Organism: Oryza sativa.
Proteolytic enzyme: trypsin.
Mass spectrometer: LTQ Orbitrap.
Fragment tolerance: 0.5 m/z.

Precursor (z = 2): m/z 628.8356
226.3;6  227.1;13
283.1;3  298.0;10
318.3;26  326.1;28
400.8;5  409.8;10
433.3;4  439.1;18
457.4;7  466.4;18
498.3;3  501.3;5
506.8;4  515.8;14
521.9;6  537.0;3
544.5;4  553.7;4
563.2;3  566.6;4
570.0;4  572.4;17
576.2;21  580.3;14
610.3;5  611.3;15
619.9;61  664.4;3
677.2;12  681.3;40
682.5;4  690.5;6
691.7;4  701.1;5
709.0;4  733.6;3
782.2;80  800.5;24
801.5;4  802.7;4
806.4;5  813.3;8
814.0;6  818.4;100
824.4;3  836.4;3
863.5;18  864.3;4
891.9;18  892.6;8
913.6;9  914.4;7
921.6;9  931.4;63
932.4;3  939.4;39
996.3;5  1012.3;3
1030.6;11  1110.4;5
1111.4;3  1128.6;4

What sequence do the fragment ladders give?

A neutral mass of 1255.657 Da follows from the precursor at m/z 628.8356 with charge 2+.

y ladder (C-terminus first), start = water + proton (19.018):
y? 318.3: +299.3 = a mass that would fit L/I + W
y? 433.3: +115.0 = D
y? 580.3: +147.0 = F
y? 681.3: +101.0 = T
y? 818.4: +137.1 = H
y? 931.4: +113.0 = L/I
y? 1030.6: +99.2 = V
Last y -> MH+ (whole peptide): 226.1 = a mass that would fit E + P, or L/I + L/I

b ladder, starting at 1.007 for a proton, read from the N-terminus:
b2 227.1: +226.1 = a mass that would fit E + P, or L/I + L/I
b3 326.1: +99.0 = V
b4 439.1: +113.0 = L/I
b5 576.2: +137.1 = H
b6 677.2: +101.0 = T
b7 824.4: +147.2 = F
b8 939.4: +115.0 = D
b9 996.3: +56.9 = G
b10 1110.4: +114.1 = N
From: last b ion; to: whole peptide (MH+ - H2O); difference: 128.3 = K/Q

That gives {226.1}VLHTFDGN(K/Q); these steps do not settle the rest. I and L are not distinguished.

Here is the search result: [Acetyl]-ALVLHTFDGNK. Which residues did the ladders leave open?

226.1 Da is [Acetyl]-AL, whose residues add up to 226.132.
Calculated mass 1255.656 Da; observed 1255.657 Da.

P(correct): 0.99
Ion assignments:
- 818.4: y7
- 931.4: y8
- 619.9: precursor-H2O++
- 681.3: y6
- 939.4: b8
- 326.1: b3
- 318.3: y3
- 800.5: y7-H2O
- 576.2: b5
- 439.1: b4
- 466.4: y8++
- 572.4: y10++
- 580.3: y5
- 515.8: y9++
- 227.1: b2
- 677.2: b6
- 1030.6: y9
- 409.8: y7++
- 298.0: a3
- 921.6: b8-H2O
- 806.4: b7-H2O
- 1110.4: b10
- 996.3: b9
- 433.3: y4
- 682.5: y6 iso1
- 801.5: y7-H2O iso1
- 1111.4: b10 iso1
- 932.4: y8 iso1
- 824.4: b7
- 664.4: y6-NH3